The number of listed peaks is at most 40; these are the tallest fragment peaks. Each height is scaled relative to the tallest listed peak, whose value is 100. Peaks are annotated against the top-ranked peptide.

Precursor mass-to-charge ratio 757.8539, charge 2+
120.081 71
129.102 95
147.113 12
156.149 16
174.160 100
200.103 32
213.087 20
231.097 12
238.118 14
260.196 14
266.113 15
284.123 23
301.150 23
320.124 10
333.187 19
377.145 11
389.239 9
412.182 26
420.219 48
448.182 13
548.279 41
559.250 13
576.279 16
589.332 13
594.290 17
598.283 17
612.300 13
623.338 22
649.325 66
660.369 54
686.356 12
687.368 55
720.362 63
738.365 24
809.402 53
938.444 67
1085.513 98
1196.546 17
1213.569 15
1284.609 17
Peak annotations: 147.11 [y1 +K] | 260.20 [y2 +L] | 389.24 [y3 +E] | 623.34 [y5 +SF] | 738.37 [y6 +D] | 809.40 [y7 +A] | 938.44 [y8 +E] | 1085.51 [y9 +F] | 1213.57 [y10 +Q] | 1284.61 [y11 +A] | 231.10 [b2 +ET] | 129.10 [y1-18] | 720.36 [y6-18] | 1196.55 [y10-17] | 598.28 [y10-18(2+)] | 213.09 [b2-18] | 284.12 [b3-18] | 412.18 [b4-18] | 559.25 [b5-18] | 200.10 [int. AQ] | 301.15 [int. TAQ] | 120.08 [imm(F)]
Candidate peptides: {"ETAQFEADSFELK": "99%"}
Modified residues: none | Formula: C67H99N15O25 | Calculated monoisotopic mass: 1513.6937 Da | Mass error: -0.3 ppm | Matched intensity: 58% | Cleavages seen: 10 of 12 | Protein match: ATP synthase subunit 4 (ATP4, Q59ZE0) | Protein positions: 154-166 | Taxon: Candida albicans | Neutral mass: 1513.693 Da | Residues whose order the peaks leave open: E1-T2, S9-F10

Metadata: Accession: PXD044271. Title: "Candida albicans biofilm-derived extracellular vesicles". The sample derives from Candida albicans. Biofilm EVs (20 µg protein) lysed in SDS with sonication, TCA precipitated, SP3 bead cleanup, DTT/IAA, Trypsin/Lys-C digestion; nanoLC (PepMap C18) coupled to Q Exactive, data-dependent MS/MS, Mascot search against Swiss-Prot Fungi. The sample: strain: SC5314; material: biofilm-derived extracellular vesicles; medium: RPMI 1640 with HEPES; time: 48 h biofilm growth. Enzyme used for proteolysis: trypsin. Recorded on Q Exactive HF.